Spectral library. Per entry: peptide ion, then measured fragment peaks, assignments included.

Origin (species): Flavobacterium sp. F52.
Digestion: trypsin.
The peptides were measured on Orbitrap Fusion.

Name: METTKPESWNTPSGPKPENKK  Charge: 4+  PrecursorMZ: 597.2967
233.097 74 a2
244.084 53
261.091 159 b2
349.671 70
395.193 63
452.705 75 b8++
460.738 51
466.228 60
468.749 53
469.238 86 internal-KPEN
489.249 97
500.244 68
509.248 62
524.275 52
531.749 79
532.297 129 y10-H2O++
533.795 73
538.777 54
541.301 363 y10++
541.818 143
542.801 57
569.832 89
576.798 94
579.260 92
580.792 80
581.041 76
582.646 54
584.788 59
585.295 190
585.547 469
588.285 85
588.536 262
588.794 237
591.828 120 y11++
592.762 99
592.788 343 prec-H2O++++
592.838 131
593.044 148 prec-NH3++++
593.114 55
598.998 62
599.632 126
614.253 93 internal-PESWN
615.349 174 y5
617.347 104
639.842 108 y12-H2O++
642.002 203 y17+++
642.341 281 y17+++ M+1
648.845 206 y12++
649.345 323 y12++ M+1
654.290 55
668.834 51
671.345 65
675.683 218 y18+++
695.036 85
703.303 55
703.370 130
703.696 340
709.368 999 y19+++
726.345 55
732.363 78
733.649 51
734.369 84
735.034 55
736.019 59
738.365 59
740.374 85
740.704 134
741.037 336
741.693 130
742.348 69
742.392 87
746.375 301
747.522 52
752.377 896 y20+++
777.394 51
778.415 51
785.393 77 y14++
785.910 95
789.364 88
807.393 65
825.410 88
834.901 53
843.398 51
849.920 121 y15++
871.429 68
876.421 80
889.434 115 y16-H2O++
889.944 150 y16-NH3++
897.509 102 y8
898.447 752 y16++
898.530 70
898.951 924 y16++ M+1
904.407 232 b8
944.440 74
962.490 68
962.497 90 y17++
984.539 103 y9
990.992 95
1055.520 108
1081.605 68 y10
Probability correct: 0.99